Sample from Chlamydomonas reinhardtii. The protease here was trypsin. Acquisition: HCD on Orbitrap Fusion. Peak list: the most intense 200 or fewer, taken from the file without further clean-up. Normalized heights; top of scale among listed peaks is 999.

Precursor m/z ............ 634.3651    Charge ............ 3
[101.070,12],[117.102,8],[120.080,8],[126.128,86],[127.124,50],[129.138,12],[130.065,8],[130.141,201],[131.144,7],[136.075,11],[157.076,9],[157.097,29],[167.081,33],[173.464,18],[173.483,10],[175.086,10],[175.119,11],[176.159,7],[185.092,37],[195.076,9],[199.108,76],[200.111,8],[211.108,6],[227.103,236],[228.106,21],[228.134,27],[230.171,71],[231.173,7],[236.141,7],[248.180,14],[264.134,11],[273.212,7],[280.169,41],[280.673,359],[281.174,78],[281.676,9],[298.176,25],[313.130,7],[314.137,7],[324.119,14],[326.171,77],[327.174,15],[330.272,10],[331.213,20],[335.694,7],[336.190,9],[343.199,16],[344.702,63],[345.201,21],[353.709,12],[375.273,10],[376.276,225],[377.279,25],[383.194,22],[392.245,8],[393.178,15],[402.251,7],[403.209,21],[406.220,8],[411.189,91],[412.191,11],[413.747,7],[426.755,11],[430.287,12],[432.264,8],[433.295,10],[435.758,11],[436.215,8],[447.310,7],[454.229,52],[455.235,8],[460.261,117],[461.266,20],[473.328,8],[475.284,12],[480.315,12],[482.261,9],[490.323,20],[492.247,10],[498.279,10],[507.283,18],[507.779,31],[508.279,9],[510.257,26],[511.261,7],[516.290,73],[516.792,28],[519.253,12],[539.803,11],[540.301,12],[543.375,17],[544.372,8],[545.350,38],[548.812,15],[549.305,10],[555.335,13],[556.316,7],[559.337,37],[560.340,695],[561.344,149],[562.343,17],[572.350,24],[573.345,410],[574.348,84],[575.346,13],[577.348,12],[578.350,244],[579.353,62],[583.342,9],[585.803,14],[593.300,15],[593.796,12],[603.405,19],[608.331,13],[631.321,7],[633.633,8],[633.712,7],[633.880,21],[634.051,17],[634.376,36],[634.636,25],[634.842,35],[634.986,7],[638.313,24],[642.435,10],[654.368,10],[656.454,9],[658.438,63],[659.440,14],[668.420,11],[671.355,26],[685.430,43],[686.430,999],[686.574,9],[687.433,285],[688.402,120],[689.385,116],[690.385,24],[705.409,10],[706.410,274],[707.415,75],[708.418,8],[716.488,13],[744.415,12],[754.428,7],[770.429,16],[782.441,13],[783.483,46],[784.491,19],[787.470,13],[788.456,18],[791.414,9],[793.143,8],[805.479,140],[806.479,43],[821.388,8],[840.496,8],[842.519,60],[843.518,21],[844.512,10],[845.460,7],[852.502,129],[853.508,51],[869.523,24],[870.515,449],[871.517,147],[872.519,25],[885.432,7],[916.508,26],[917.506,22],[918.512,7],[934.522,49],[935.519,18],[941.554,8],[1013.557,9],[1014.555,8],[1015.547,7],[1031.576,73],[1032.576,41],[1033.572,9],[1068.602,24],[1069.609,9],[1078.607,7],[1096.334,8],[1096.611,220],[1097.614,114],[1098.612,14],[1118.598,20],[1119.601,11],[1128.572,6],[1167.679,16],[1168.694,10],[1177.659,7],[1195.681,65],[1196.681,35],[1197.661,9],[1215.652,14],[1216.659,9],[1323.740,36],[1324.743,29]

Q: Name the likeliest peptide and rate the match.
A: [+229.1629]-TELLPSPEVQW[+15.9949]K[+229.1629] (confidence 0.90)

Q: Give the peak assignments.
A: 686.430 -> b4, 560.340 -> y2-18, 870.515 -> b6, 573.345 -> b3, 687.433 -> b4 isotope, 706.410 -> y3, 578.350 -> y2, 227.103 -> int(PE), 376.276 -> y1, 1096.611 -> b8, 130.141 -> reporter, 561.344 -> y2-18 isotope, 871.517 -> b6 isotope, 805.479 -> y4, 852.502 -> b6-18, 688.402 -> y3-18, 460.261 -> b2, 689.385 -> y3-17, 1097.614 -> b8 isotope, 411.189 -> int(PSPE), 126.128 -> reporter, 574.348 -> b3 isotope, 326.171 -> int(PEV), 199.108 -> int(PE-28), 707.415 -> y3 isotope, 516.290 -> y6^2, 1031.576 -> y6, 230.171 -> intact tag, 1195.681 -> b9, 658.438 -> a4, 579.353 -> y2 isotope, 842.519 -> a6, 454.229 -> int(PEVQ), 853.508 -> b6-18 isotope, 127.124 -> reporter, 934.522 -> y5, 783.483 -> b5, 806.479 -> y4 isotope, 1032.576 -> y6 isotope, 545.350 -> a3, 185.092 -> int(PS), 1323.740 -> b10, 1196.681 -> b9 isotope, 167.081 -> int(PS-18), 507.779 -> y6-17^2, 1324.743 -> b10 isotope, 157.097 -> int(PS-28), 516.792 -> y6^2 isotope, 228.134 -> int(VQ), 916.508 -> y5-18, 510.257 -> int(PSPEV), 872.519 -> b6 2nd isotope, 298.176 -> int(LPS), 377.279 -> y1 isotope, 638.313 -> int(PSPEVQ), 690.385 -> y3-17 isotope, 917.506 -> y5-18 isotope, 228.106 -> int(PE) isotope, 843.518 -> a6 isotope, 461.266 -> b2 isotope, 1118.598 -> y7, 784.491 -> b5 isotope, 507.283 -> y6-18^2, 788.456 -> y4-17, 935.519 -> y5 isotope, 562.343 -> y2-18 2nd isotope, 1167.679 -> a9, 327.174 -> int(PEV) isotope, 1098.612 -> b8 2nd isotope, 659.440 -> a4 isotope, 1215.652 -> y8, 555.335 -> b3-18, 575.346 -> b3 2nd isotope, 608.331 -> y8^2, 787.470 -> y4-18, 101.070 -> immonium Q, 129.138 -> reporter, 353.709 -> y3^2, 1119.601 -> y7 isotope, 412.191 -> int(PSPE) isotope, 668.420 -> b4-18, 1013.557 -> y6-18, 1033.572 -> y6 2nd isotope, 508.279 -> y6-17^2 isotope, 1216.659 -> y8 isotope, 432.264 -> a2, 455.235 -> int(PEVQ) isotope, 200.111 -> int(PE-28) isotope, 708.418 -> y3 2nd isotope, 1014.555 -> y6-18 isotope, 1078.607 -> b8-18, 314.137 -> int(SPE), 511.261 -> int(PSPEV) isotope, 231.173 -> intact tag isotope, 918.512 -> y5-18 2nd isotope, 1177.659 -> b9-18, 131.144 -> reporter

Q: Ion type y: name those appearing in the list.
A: y1, y2, y3, y4, y5, y6, y7 and y8.

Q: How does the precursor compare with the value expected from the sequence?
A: Since the calculated m/z is 634.3643, the error works out to +1.2 ppm.

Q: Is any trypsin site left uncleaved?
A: Zero missed sites.